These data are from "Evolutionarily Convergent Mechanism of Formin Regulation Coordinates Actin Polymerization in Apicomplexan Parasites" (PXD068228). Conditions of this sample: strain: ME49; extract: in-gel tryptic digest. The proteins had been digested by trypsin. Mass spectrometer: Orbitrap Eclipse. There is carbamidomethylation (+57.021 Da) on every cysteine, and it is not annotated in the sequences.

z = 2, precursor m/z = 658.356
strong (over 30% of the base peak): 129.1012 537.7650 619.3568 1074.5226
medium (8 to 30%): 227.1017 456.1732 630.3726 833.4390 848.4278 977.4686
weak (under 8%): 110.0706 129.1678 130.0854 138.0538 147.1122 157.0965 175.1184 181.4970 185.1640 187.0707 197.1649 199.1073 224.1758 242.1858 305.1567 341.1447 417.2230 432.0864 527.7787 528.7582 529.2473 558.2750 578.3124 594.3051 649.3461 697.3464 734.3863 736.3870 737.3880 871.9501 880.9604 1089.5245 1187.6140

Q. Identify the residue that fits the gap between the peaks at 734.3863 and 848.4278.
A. Observed difference: 114.0415. Matching residue: asparagine (N). Residue mass: 114.0429.

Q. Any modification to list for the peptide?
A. No, nothing to report.

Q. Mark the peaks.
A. y1 = 175.1184, y5 = 619.3568, y6 = 734.3863, y7 = 848.4278, y8 = 977.4686, y9 = 1074.5226, y9(2+) = 537.7650, y10 = 1187.6140, y10(2+) = 594.3051, b2 = 242.1858, b6 = 697.3464, y9-H2O(2+) = 528.7582, y9-NH3(2+) = 529.2473, b2-H2O = 224.1758, precursor-H2O(2+) = 649.3461, internal PE-CO = 199.1073, internal PE = 227.1017, internal PEN = 341.1447, internal PEND = 456.1732

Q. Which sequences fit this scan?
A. KIPENDPYALR (very strong, 99%)